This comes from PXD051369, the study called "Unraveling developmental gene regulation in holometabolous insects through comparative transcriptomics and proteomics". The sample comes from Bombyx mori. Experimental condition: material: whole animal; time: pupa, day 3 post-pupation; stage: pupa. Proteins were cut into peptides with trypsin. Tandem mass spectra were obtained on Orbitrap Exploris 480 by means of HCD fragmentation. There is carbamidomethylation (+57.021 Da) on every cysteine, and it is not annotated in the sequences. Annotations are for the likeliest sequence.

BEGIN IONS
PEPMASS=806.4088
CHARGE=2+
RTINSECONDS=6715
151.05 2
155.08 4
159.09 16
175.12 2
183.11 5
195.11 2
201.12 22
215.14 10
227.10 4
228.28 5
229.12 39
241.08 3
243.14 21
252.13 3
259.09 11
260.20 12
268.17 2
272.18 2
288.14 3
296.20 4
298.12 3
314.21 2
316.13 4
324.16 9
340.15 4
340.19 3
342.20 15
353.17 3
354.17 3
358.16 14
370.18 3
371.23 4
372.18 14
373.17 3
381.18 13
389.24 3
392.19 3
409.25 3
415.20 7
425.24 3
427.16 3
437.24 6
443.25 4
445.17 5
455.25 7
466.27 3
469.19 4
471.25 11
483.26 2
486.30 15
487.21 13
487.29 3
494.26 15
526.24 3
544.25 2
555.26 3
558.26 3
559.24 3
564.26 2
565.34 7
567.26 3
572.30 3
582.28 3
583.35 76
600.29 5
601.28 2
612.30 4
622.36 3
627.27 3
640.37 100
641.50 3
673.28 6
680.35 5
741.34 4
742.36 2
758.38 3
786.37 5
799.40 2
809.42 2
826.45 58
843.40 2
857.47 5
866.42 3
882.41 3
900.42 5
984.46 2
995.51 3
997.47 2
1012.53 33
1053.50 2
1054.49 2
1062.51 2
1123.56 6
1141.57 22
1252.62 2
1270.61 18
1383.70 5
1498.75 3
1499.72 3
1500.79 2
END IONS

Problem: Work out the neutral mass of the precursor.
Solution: Take the m/z, subtract 1.00728, multiply what remains by 2, and you get 1610.803 Da.

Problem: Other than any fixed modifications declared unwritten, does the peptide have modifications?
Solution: No, there is none to report.

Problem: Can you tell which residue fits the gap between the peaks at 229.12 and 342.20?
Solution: The spacing of 113.08 matches leucine or isoleucine (L/I), whose residue mass is 113.08.

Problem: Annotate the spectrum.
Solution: y2 260.20 | y3 389.24 | y4 486.30 | y5 583.35 | y6 640.37 | y7 826.45 | y8 1012.53 | y9 1141.57 | y10 1270.61 | y11 1383.70 | b2 229.12 | b3 342.20 | b4 471.25 | b5 600.29 | b6 786.37 | y3-H2O 371.23 | y5-H2O 565.34 | y6-H2O 622.36 | y7-NH3 809.42 | y8-NH3 995.51 | y9-H2O 1123.56 | b5-H2O 582.28 | a2 201.12 | a3 314.21 | a4 443.25 | GP internal 155.08 | PP internal 195.11 | LE-CO internal 215.14 | PE internal 227.10 | EE-H2O internal 241.08 | LE internal 243.14 | GPP internal 252.13 | EE internal 259.09 | EW-CO internal 288.14 | EW-H2O internal 298.12 | EW internal 316.13 | PPE internal 324.16 | DLE internal 358.16 | LEE internal 372.18 | GPPE internal 381.18 | EEW-H2O internal 427.16 | PPEL internal 437.24 | EEW internal 445.17 | DLEE internal 487.21 | LEEW internal 558.26 | immonium W 159.09

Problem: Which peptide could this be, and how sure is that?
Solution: LDLEEWWGPPELK
Probability: 99%
Lower-ranked matches: none

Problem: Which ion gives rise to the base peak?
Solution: m/z 640.37 is due to y6, that is, the last 6 residues (GPPELK), charge 1+.

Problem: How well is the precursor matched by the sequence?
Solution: From the calculated m/z, 806.4063, an error of +3.1 ppm follows.